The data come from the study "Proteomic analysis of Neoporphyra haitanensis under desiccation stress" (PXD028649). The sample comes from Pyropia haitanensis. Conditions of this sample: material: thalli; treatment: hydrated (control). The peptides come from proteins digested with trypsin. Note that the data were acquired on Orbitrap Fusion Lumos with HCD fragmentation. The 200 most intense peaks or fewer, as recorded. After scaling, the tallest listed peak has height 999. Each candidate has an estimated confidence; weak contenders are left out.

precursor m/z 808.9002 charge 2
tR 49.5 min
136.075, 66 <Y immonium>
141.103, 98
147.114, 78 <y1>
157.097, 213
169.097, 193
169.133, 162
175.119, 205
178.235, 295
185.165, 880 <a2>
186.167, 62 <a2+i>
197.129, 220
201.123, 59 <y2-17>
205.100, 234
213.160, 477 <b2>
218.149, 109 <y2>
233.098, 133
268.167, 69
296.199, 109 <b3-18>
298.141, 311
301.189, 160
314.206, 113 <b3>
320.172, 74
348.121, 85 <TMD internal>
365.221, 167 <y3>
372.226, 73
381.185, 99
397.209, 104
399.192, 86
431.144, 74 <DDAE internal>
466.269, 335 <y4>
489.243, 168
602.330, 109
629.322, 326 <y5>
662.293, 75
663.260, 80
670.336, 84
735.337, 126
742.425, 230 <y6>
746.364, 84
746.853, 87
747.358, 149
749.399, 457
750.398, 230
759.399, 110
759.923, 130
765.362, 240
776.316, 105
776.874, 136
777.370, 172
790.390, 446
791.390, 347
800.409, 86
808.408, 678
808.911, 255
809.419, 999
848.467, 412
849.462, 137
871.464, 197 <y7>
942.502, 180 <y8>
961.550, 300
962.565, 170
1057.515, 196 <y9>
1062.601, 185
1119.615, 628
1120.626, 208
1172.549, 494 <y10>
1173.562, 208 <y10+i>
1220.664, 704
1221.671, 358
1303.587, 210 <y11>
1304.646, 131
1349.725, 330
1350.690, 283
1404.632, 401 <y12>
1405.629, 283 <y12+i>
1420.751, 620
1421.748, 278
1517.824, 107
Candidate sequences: {"LVTMDDAELYTFAK": "99%"}
Modified residues: none | Molecular formula: C73H113N15O24S | Mass error: +3.4 ppm | Matched intensity: 29% | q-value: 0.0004 | Protein match: Uncharacterized protein (I4F81_008778, A0ACC3C852) | Precursor neutral mass: 1615.786 Da